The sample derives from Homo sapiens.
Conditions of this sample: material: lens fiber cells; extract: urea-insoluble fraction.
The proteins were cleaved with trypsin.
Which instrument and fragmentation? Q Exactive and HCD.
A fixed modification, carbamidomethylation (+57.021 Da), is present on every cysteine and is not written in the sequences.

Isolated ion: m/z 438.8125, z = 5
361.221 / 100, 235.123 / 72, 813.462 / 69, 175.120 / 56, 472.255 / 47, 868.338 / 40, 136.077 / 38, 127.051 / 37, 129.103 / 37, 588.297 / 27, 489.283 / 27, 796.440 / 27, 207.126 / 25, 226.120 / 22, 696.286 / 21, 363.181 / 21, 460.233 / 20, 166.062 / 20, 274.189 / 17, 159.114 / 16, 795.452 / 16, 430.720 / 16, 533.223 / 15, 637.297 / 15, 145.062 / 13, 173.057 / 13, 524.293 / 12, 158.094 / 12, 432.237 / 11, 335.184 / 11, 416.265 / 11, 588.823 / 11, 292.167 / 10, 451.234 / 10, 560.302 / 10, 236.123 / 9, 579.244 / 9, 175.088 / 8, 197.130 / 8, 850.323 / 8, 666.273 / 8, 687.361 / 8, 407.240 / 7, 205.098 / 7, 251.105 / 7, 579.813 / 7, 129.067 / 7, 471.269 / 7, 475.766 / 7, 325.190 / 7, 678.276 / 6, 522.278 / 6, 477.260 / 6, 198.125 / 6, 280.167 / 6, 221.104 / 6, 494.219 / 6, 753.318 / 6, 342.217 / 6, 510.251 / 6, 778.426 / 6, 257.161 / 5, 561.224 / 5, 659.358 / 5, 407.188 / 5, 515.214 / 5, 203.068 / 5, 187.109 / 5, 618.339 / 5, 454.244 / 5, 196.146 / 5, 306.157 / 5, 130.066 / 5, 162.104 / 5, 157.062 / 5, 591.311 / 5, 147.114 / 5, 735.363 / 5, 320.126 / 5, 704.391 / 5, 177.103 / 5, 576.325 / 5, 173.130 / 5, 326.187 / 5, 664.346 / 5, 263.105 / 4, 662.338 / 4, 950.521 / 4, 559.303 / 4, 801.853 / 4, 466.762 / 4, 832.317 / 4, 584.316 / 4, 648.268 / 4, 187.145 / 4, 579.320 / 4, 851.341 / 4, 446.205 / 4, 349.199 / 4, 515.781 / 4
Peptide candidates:
* GDYKDSSDFGAPHPQVQSVR - near certain, 99%
Elemental formula: C94H140N28O33
Protein: Beta-crystallin B2 (CRYBB2, P43320)
Residues: 169-188
Taxon: Homo sapiens
Order not shown by the fragments: G1-D2, Y3-D5, F9-A11, P14-Q15
Marked peaks:
ion	m/z
y3	361.22
internal-PH	235.12
y7	813.46
y1	175.12
y4-NH3	472.26
b8	868.34
imm(Y)	136.08
y4	489.28
y7-NH3	796.44
internal-PH-CO	207.13
internal-PQ	226.12
internal-HPQ	363.18
internal-PHPQ	460.23
y2	274.19
internal-SV-CO	159.11
y7-H2O	795.45
a2	145.06
b2	173.06
y9++	524.29
y1-NH3	158.09
internal-YK	292.17
b5	579.24
b8-H2O	850.32
b6	666.27
internal-PHPQVQ	687.36
y7++	407.24
internal-FG	205.10
y11-NH3++	579.81
internal-GA	129.07
y4-H2O	471.27
y8++	475.77
internal-PQV	325.19
internal-PQ-CO	198.13
b7	753.32
y2-NH3	257.16
internal-DS	203.07
internal-SV	187.11
internal-APH	306.16
internal-DFG	320.13
internal-FG-CO	177.10
internal-DF	263.11
y8	950.52
internal-PHPQV	559.30
b15++	801.85
y8-H2O++	466.76
b6-H2O	648.27
y11-H2O++	579.32
b4-H2O	446.21
y9-NH3++	515.78